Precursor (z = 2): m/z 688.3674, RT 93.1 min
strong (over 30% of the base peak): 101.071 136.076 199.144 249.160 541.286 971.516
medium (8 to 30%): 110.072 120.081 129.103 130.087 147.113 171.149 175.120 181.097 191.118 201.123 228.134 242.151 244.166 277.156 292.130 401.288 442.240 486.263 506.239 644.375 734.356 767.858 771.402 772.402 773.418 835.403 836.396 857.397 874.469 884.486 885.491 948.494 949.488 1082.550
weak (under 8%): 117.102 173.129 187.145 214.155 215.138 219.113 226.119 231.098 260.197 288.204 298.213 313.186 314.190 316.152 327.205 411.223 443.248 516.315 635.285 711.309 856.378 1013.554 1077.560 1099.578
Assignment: IYQPTEQDILR
P(correct): 99%
Modifications: none
Monoisotopic mass: 1374.7143 Da
Share of listed intensity explained: 43%
Bond coverage: 9 of 10
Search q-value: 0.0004
Source protein: Guanine nucleotide-binding protein G(o) subunit alpha (goa-1, P51875)
Position in protein: 167-177
Taxon: Caenorhabditis elegans
Peptide ends: one end was not made by the enzyme
Peaks accounted for: 101.07 Q immonium, 136.08 Y immonium, 175.12 y1, 249.16 a2, 277.16 b2, 288.20 y2, 401.29 y3, 486.26 y8^2+, 516.32 y4, 541.29 y9-H2O^2+, 644.38 y5, 773.42 y6, 874.47 y7, 971.52 y8, 1082.55 y9-NH3, 1099.58 y9

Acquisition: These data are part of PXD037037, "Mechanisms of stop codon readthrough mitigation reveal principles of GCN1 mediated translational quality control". Species listed for the study: Caenorhabditis elegans and Homo sapiens. Peptides were generated by digestion with trypsin. Data were collected with HCD fragmentation on Q Exactive HF.